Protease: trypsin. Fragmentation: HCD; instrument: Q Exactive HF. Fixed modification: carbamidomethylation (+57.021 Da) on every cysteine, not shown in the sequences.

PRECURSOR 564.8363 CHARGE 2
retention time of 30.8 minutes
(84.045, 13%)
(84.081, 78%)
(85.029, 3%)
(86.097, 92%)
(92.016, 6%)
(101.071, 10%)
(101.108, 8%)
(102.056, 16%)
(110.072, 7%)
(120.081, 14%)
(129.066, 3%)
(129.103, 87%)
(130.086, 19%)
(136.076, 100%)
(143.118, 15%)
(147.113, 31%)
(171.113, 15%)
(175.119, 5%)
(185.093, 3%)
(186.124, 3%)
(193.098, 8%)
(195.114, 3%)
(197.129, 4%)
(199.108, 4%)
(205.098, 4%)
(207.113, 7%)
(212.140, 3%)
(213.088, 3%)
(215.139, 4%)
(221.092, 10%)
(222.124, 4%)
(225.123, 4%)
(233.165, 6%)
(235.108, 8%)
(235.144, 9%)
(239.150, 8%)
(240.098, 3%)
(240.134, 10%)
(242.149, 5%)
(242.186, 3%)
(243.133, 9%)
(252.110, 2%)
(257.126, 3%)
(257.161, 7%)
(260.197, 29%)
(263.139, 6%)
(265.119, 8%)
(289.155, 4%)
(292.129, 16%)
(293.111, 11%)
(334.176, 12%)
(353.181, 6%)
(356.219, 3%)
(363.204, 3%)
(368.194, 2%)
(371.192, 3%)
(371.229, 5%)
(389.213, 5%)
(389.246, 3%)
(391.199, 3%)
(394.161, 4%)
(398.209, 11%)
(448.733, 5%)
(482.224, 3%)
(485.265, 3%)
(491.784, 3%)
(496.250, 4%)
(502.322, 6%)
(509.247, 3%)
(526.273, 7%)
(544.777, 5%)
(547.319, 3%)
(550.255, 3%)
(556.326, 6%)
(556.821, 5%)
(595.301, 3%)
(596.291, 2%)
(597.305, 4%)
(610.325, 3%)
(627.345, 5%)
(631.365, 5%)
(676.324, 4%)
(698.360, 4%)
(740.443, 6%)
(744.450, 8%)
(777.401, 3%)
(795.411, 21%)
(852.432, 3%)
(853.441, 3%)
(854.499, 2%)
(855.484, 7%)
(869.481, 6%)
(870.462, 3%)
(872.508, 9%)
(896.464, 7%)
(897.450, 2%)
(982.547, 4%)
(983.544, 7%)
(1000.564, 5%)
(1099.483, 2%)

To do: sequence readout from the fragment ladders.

Neutral precursor mass: 1127.658 Da, from m/z 564.8363 at charge 2+.

y series, C-terminal end first, starting from the mass of water plus a proton (19.018):
y1 147.113: +128.095 = K
y2 260.197: +113.084 = L/I
y4 502.322: +242.125 = a gap that could be E + L/I, or K + N
y5 631.365: +129.043 = E
y6 744.450: +113.085 = L/I
y7 872.508: +128.058 = Q
y8 1000.564: +128.056 = Q
From the end of the y ladder to the whole peptide (MH+): 128.10 = K

b ions: N-terminus first, starting mass one proton (1.007):
b2 257.161: +256.154 = a gap that could be K + Q
b? 627.345: +370.184 = a stretch of undetermined residues
b? 869.481: +242.136 = a gap that could be E + L/I, or K + N
b? 982.547: +113.066 = L/I
From: last b ion; to: whole peptide (MH+ - H2O); difference: 128.11 = K

From these steps alone: KQQLE[gap 242.136]LK. Read L as L or I.

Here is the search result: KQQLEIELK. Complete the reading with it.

242.136: IE, 242.127 by calculation
The whole peptide comes to 1127.655 Da, against 1127.658 measured.

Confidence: confident, 99%
Interpreted peaks: 147.113: y1, 260.197: y2, 502.322: y4, 631.365: y5, 744.450: y6, 872.508: y7, 1000.564: y8, 257.161: b2, 627.345: b5, 869.481: b7, 982.547: b8, 491.784: b8++, 129.103: y1-H2O, 130.086: y1-NH3, 242.186: y2-H2O, 371.229: y3-H2O, 854.499: y7-H2O, 855.484: y7-NH3, 983.544: y8-NH3, 239.150: b2-H2O, 240.134: b2-NH3, 368.194: b3-NH3, 610.325: b5-NH3, 101.108: a1, 556.326: parent-NH3++, 353.181: internal QLE-H2O, 356.219: internal LEI, 371.192: internal QLE, 84.045: E-H2O immonium, 84.081: K-NH3 immonium, 86.097: L/I immonium, 101.071: Q immonium, 102.056: E immonium